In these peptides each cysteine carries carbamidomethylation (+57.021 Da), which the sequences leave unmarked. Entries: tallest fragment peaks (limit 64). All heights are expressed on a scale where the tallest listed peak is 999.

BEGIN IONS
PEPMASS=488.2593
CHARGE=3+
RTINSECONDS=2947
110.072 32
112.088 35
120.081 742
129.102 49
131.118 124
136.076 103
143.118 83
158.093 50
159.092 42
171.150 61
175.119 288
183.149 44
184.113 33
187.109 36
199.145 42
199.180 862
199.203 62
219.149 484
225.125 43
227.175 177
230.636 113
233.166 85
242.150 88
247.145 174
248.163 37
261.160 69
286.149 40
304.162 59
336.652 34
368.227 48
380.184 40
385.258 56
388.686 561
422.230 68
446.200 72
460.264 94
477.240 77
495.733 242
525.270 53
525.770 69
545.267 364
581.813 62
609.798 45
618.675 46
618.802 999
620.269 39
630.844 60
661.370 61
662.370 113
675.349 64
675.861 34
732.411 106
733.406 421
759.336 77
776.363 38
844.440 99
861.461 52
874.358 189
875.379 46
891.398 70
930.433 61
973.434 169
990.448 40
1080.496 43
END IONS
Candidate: LIFVVDSNDRER
ID confidence: 99%
Mods: none | Molecular formula: C63H103N19O21 | Mass error: -1.0 ppm | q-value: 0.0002 | Precursor neutral mass: 1461.756 Da | Specificity: one end was not made by the enzyme | Residues the ladder does not order: S7-D9
Fragment annotation: [(112.088, "imm R-NH3"), (120.081, "imm F"), (158.093, "y1-NH3"), (171.150, "VV-CO internal"), (175.119, "y1"), (199.145, "VV internal"), (199.180, "a2"), (219.149, "FV-CO internal"), (227.175, "b2"), (230.636, "y3^2"), (233.166, "IF-CO internal"), (247.145, "FV internal"), (261.160, "IF internal"), (286.149, "y2-H2O"), (304.162, "y2"), (336.652, "y5-NH3^2"), (388.686, "y6^2"), (446.200, "y7^2"), (460.264, "y3"), (495.733, "y8^2"), (545.267, "y9^2"), (609.798, "y10-H2O^2"), (618.802, "y10^2"), (675.349, "y11^2"), (759.336, "y6-NH3"), (776.363, "y6"), (874.358, "y7-NH3"), (891.398, "y7"), (973.434, "y8-NH3"), (990.448, "y8")]

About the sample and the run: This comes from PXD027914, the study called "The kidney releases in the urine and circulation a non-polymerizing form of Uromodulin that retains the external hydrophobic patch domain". In terms of species, the sample is from Homo sapiens. The proteins underwent trypsin digestion. Precursor fragmentation: HCD.